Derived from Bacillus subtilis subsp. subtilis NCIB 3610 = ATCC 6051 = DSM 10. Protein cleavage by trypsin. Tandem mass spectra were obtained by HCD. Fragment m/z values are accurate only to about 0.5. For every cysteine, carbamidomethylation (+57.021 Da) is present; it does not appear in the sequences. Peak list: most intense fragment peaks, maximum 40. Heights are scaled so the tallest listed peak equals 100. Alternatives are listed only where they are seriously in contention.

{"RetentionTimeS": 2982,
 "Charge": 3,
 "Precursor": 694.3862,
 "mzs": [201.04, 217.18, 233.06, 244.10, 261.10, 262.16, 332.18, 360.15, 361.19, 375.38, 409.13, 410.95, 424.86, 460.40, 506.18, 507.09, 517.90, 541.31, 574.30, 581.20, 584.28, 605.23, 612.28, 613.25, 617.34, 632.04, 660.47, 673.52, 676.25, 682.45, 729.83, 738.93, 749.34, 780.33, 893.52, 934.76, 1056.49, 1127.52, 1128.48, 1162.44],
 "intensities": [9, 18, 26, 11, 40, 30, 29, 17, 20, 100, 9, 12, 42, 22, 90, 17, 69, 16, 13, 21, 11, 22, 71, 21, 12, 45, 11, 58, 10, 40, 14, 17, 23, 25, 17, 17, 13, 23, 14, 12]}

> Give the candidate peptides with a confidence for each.
RTIGLAHVADLDTIVPFDK (very high, 99%)

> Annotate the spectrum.
244.10 y2-H2O | 375.38 b7 2+ | 409.13 y3 | 424.86 b8 2+ | 460.40 b9 2+ | 506.18 y4 | 507.09 y4 isotope | 517.90 b10 2+ | 541.31 b5 | 574.30 b11 2+ | 584.28 a6 | 605.23 y5 | 612.28 b6 | 613.25 b6 isotope | 617.34 y11 2+ | 632.04 b12 2+ | 673.52 b13-H2O 2+ | 682.45 b13 2+ | 729.83 b14-H2O 2+ | 738.93 b14 2+ | 749.34 b7 | 1162.44 y10

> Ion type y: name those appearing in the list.
y3, y4, y5, y10 and y11.